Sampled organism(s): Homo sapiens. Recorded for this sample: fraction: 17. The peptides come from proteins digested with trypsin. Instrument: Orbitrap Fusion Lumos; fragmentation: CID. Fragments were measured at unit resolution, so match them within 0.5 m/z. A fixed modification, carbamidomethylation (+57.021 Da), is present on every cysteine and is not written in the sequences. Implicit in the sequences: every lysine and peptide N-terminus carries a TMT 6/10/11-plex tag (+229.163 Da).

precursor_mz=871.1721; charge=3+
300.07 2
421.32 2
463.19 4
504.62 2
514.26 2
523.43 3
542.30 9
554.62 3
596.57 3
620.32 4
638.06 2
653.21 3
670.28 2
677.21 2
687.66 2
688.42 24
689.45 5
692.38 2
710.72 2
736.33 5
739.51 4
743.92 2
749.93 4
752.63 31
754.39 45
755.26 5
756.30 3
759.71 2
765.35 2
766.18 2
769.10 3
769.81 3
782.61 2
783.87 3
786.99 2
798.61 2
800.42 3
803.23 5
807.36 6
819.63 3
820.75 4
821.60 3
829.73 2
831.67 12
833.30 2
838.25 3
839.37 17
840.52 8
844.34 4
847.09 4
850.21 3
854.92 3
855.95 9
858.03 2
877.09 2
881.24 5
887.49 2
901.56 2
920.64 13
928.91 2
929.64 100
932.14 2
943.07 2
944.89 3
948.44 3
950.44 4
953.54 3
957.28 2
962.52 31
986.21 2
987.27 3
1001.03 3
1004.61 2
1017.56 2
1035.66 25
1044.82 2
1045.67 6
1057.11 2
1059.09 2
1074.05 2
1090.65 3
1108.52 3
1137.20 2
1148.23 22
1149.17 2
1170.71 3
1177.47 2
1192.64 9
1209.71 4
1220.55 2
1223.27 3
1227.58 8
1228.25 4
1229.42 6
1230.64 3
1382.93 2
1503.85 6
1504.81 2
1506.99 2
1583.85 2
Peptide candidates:
#1 SPQPDPVGTPTIFKPQSK	secure
PTMs: only the fixed ones
Molecular formula: C111[13C]12H198N25[15N]3O33
Theoretical neutral mass: 2610.4990 Da
Error: -1.7 ppm
Explained intensity: 61%
Backbone bonds with an ion: 11 of 17
Source protein: Proliferation marker protein Ki-67 (MKI67, P46013)
Position in protein: 2223-2240
Observed mass: 2610.494 Da
Residues whose order the peaks leave open: P2-Q3, P10-I12, P15-K18
Assignments: 688.42: y4, 1045.67: y5, 1192.64: y6, 1503.85: y9, 752.63: y9²⁺, 803.23: y10²⁺, 831.67: y11²⁺, 881.24: y12²⁺, 929.64: y13²⁺, 987.27: y14²⁺, 1035.66: y15²⁺, 1148.23: y17²⁺, 542.30: b3, 754.39: b5, 950.44: b7, 1108.52: b9, 783.87: b13²⁺, 962.52: b14²⁺, 920.64: y13-H2O²⁺, 736.33: b5-H2O, 689.45: y4 iso1, 755.26: b5 iso1, 1504.81: y9 iso1